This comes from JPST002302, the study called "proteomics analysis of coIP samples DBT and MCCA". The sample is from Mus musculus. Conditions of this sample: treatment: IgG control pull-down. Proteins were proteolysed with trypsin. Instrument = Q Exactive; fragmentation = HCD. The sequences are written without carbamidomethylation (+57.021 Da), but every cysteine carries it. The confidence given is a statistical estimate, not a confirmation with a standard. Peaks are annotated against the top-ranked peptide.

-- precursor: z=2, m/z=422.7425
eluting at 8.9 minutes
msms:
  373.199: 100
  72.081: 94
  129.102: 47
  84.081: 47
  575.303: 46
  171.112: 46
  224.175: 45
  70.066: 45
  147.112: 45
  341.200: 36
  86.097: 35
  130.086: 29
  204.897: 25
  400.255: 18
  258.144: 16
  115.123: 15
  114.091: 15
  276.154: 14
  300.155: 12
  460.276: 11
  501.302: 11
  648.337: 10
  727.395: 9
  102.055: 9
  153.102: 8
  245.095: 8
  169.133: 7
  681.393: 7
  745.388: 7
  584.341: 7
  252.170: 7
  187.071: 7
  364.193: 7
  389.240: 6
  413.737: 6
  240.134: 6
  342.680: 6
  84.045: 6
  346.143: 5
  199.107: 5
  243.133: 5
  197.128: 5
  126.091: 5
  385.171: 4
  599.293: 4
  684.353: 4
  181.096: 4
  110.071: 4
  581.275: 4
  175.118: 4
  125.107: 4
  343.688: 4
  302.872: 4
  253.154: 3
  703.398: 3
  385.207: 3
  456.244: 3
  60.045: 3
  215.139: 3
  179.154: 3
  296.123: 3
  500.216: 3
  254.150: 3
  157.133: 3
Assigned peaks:
m/z 72.08: immonium V
m/z 84.05: immonium E-H2O
m/z 84.08: immonium K-NH3
m/z 86.10: immonium L/I
m/z 102.06: immonium E
m/z 114.09: a1
m/z 129.10: y1-H2O
m/z 130.09: y1-NH3
m/z 147.11: y1
m/z 252.17: b2-H2O
m/z 253.15: b2-NH3
m/z 258.14: y2-H2O
m/z 276.15: y2
m/z 300.16: internal-DAL
m/z 343.69: y6-NH3++
m/z 385.21: b3
m/z 389.24: y3
m/z 413.74: prec-H2O++
m/z 456.24: b4
m/z 460.28: y4
m/z 575.30: y5
m/z 703.40: y6
Peptide: (+42.01)-VKDALEK - 90%
PTMs: acetylation on the N-terminus
Precursor mass error: +0.3 ppm
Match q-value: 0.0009
Measured neutral mass: 843.470 Da
Residues whose order the peaks leave open: none